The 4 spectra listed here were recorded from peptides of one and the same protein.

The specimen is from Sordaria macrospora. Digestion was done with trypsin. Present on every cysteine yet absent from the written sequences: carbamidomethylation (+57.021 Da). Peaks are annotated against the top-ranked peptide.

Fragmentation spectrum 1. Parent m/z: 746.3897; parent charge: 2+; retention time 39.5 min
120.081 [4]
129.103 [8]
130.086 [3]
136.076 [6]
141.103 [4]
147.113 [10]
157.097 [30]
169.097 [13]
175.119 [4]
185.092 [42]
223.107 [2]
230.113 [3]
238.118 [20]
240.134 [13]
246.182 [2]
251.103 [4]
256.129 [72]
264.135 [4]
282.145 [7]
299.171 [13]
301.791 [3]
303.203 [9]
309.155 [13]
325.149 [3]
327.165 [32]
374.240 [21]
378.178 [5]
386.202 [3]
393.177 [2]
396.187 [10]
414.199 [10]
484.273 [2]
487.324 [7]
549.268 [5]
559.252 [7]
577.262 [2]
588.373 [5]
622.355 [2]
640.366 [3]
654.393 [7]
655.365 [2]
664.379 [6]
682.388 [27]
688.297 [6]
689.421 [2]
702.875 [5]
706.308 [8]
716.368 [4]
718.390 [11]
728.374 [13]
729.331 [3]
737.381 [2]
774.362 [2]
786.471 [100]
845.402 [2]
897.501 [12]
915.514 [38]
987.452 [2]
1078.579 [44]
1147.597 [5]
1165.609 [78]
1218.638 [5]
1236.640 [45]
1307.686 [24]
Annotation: 129.103 (y1-18); 130.086 (y1-17); 136.076 (Imm-Y); 141.103 (int(PA-28)); 147.113 (y1); 157.097 (a2); 169.097 (int(PA)); 185.092 (b2); 223.107 (int(SY-28)); 230.113 (int(AAS)); 238.118 (b3-18); 240.134 (int(PAA)); 246.182 (y2); 251.103 (int(SY)); 256.129 (b3); 299.171 (a4); 303.203 (y3); 309.155 (b4-18); 327.165 (b4); 374.240 (y4); 386.202 (a5); 393.177 (int(AASY)); 396.187 (b5-18); 414.199 (b5); 484.273 (int(PTTIA)); 487.324 (y5); 549.268 (a6); 559.252 (b6-18); 577.262 (b6); 588.373 (y6); 688.297 (b7-18); 689.421 (y7); 702.875 (y14^2); 706.308 (b7); 737.381 (parent-18^2); 786.471 (y8); 897.501 (y9-18); 915.514 (y9); 987.452 (b10-18); 1078.579 (y10); 1147.597 (y11-18); 1165.609 (y11); 1218.638 (y12-18); 1236.640 (y12); 1307.686 (y13)
Peptide: SPAASYEPTTIAGVK, probability 99%

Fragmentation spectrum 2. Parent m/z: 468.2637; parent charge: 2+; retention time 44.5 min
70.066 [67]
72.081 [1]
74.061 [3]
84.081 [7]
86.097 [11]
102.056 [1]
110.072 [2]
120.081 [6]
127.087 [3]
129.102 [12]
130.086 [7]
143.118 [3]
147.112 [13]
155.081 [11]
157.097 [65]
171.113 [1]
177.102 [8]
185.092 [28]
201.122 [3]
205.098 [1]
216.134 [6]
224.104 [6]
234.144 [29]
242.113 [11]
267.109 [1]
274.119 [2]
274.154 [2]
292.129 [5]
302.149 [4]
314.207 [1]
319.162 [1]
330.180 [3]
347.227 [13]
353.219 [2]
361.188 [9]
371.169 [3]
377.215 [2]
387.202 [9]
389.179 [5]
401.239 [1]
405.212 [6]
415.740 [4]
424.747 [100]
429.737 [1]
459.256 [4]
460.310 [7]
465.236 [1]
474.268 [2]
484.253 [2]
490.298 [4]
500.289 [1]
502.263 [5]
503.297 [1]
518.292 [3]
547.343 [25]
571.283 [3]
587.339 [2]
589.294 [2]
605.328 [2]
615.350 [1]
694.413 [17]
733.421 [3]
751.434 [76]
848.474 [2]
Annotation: 70.066 (Imm-P); 84.081 (Imm-K-17); 86.097 (Imm-L/I); 120.081 (Imm-F); 127.087 (int(PG-28)); 129.102 (y1-18); 130.086 (y1-17); 147.112 (y1); 155.081 (int(PG)); 157.097 (a2); 177.102 (int(GF-28)); 185.092 (b2); 201.122 (int(SL)); 205.098 (int(GF)); 216.134 (y2-18); 224.104 (b3-18); 234.144 (y2); 242.113 (b3); 274.119 (int(GFS-18)); 292.129 (int(GFS)); 302.149 (int(PGF)); 314.207 (int(SLL)); 347.227 (y3); 361.188 (a4); 371.169 (b4-18); 389.179 (b4); 401.239 (int(SLLS)); 405.212 (int(GFSL)); 415.740 (y8-18^2); 424.747 (y8^2); 459.256 (parent-18^2); 460.310 (y4); 502.263 (int(PGFSL)); 547.343 (y5); 571.283 (b6-18); 589.294 (b6); 615.350 (int(PGFSLL)); 694.413 (y6); 733.421 (y7-18); 751.434 (y7)
Peptide: SPGFSLLSK, probability 99%

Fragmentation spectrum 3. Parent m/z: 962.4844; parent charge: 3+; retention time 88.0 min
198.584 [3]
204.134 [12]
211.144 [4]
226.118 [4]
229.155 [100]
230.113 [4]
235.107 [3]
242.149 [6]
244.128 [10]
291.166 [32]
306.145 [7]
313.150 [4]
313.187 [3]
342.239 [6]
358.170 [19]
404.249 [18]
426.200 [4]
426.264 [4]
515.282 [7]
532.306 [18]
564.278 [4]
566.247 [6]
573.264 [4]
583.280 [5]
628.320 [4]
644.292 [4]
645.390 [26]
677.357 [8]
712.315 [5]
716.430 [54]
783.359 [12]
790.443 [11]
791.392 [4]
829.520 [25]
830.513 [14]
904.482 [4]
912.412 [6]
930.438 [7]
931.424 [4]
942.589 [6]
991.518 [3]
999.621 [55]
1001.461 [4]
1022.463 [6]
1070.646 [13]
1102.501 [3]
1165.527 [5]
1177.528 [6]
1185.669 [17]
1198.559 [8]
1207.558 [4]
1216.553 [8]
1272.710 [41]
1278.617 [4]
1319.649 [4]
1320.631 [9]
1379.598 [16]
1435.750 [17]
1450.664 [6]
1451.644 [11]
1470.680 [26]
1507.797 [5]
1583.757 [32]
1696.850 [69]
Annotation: 204.134 (y2); 226.118 (b3-18); 235.107 (int(YA)); 242.149 (int(IQ)); 244.128 (b3); 291.166 (y3); 313.187 (int(AIQ)); 358.170 (b4); 404.249 (y4); 515.282 (y5-17); 532.306 (y5); 566.247 (b7-17); 573.264 (int(PGAEAF)); 583.280 (b7); 645.390 (y6); 712.315 (b8); 716.430 (y7); 783.359 (b9); 829.520 (y8); 912.412 (b10-18); 930.438 (b10); 942.589 (y9); 999.621 (y10); 1001.461 (b11); 1070.646 (y11); 1102.501 (b12); 1185.669 (y12); 1198.559 (b13-18); 1216.553 (b13); 1272.710 (y13); 1379.598 (b14); 1450.664 (b15)
Peptide: TAANPGAEAFATNYAYSDAGLLAIQISGK, probability 99%

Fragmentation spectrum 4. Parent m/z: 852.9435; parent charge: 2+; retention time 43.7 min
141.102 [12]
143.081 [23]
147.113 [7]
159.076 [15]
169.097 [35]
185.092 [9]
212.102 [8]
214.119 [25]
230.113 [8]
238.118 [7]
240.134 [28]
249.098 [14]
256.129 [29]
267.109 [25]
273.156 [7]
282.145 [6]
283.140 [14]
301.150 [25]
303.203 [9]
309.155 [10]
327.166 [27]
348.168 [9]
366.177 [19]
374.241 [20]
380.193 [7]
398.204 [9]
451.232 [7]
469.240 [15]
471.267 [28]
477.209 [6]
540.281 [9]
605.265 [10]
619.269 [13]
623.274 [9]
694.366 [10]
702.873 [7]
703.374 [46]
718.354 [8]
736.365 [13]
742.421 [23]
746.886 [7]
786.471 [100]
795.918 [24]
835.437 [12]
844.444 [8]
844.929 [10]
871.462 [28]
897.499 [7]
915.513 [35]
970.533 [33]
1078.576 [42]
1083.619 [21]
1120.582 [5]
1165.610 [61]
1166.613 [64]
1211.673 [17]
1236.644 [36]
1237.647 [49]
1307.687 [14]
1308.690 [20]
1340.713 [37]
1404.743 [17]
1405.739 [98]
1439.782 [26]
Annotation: 143.081 (b2); 147.113 (y1); 212.102 (int(AAS-18)); 214.119 (b3); 230.113 (int(AAS)); 238.118 (int(ASP-18)); 240.134 (int(PAA)); 256.129 (int(ASP)); 273.156 (a4); 283.140 (b4-18); 301.150 (b4); 303.203 (y3); 327.166 (int(AASP)); 374.241 (y4); 380.193 (b5-18); 398.204 (b5); 451.232 (b6-18); 469.240 (b6); 540.281 (b7); 619.269 (int(PAASYE)); 694.366 (y14-17^2); 702.873 (y14^2); 786.471 (y8); 897.499 (y9-18); 915.513 (y9); 1078.576 (y10); 1165.610 (y11); 1166.613 (y11+i); 1236.644 (y12); 1237.647 (y12+i); 1307.687 (y13); 1308.690 (y13+i); 1404.743 (y14)
Peptide: AAASPAASYEPTTIAGVK, probability 99%

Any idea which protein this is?
Cytochrome b-c1 complex subunit 2, mitochondrial (SMACR_07797, A0A8S8ZML6).

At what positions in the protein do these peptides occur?
AAASPAASYEPTTIAGVK (30-47), SPAASYEPTTIAGVK (33-47), SPGFSLLSK (292-300), TAANPGAEAFATNYAYSDAGLLAIQISGK (302-330).

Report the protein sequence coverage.
56 of 444 residues (13%).